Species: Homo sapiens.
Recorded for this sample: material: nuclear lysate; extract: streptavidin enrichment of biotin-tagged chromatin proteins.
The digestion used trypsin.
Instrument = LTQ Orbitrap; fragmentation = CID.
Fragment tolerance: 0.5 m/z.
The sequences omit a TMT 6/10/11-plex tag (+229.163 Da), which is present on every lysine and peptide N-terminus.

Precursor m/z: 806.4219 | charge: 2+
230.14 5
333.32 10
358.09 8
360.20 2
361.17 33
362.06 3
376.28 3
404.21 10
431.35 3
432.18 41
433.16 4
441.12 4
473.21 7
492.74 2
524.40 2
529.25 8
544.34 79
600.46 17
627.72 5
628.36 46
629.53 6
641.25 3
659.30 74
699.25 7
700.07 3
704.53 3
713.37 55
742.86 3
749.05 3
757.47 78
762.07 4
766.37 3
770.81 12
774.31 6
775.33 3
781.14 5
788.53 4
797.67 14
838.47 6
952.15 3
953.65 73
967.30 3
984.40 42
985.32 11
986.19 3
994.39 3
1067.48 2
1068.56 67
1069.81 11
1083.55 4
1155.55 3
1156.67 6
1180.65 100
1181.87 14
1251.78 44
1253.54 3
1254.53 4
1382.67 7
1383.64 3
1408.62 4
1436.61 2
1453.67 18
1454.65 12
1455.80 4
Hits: {"MAPVPLDDSNRPA": "99%"}
Matched intensity: 75% | Bond coverage: 9 of 12 | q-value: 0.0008 | Protein match: Bcl-2-associated transcription factor 1 (BCLAF1, Q9NYF8) | Protein positions: 551-563 | Organism: Homo sapiens | Measured neutral mass: 1610.829 Da
Peak identities: 333.32 -> a1+, 361.17 -> b1+, 362.06 -> b1+ M+1, 404.21 -> a2+, 432.18 -> b2+, 433.16 -> b2+ M+1, 492.74 -> y9++, 529.25 -> b3+, 544.34 -> y5+, 600.46 -> a4+, 628.36 -> b4+, 629.53 -> b4+ M+1, 641.25 -> y6-H2O+, 659.30 -> y6+, 713.37 -> b11++, 774.31 -> y7+, 775.33 -> y7+ M+1, 797.67 -> precursor-H2O++, 838.47 -> b6+, 953.65 -> b7+, 984.40 -> y9+, 985.32 -> y9+ M+1, 1068.56 -> b8+, 1083.55 -> y10+, 1155.55 -> b9+, 1180.65 -> y11+, 1251.78 -> y12+, 1408.62 -> b11-NH3+